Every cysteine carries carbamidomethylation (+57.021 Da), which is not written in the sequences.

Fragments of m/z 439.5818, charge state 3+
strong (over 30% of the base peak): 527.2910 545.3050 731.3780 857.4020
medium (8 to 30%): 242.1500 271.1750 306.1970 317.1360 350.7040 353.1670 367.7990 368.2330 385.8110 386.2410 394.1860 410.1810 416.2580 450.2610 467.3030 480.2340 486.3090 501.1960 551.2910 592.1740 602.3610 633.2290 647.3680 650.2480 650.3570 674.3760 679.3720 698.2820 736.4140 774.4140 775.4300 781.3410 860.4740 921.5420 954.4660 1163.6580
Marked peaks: y3 416.2580, y4 545.3050, y5 731.3780, b4 386.2410, y2-NH3 271.1750, y4-H2O 527.2910, b4-H2O 368.2330, b5-H2O 467.3030
Sequence: KVASVTWEQIR
Match probability: 90%
Chemical formula: C59H97N17O17
Calculated monoisotopic mass: 1315.7248 Da
Precursor mass error: -1.0 ppm
Share of listed intensity explained: 35%
Bond coverage: 4 of 10
Protein: Large ribosomal subunit protein uL11 (rplK, A5FIK2)
Species: Flavobacterium johnsoniae
Precursor neutral mass: 1315.724 Da

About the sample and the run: Organism: Flavobacterium johnsoniae. Protease: trypsin. Instrument | timsTOF Pro.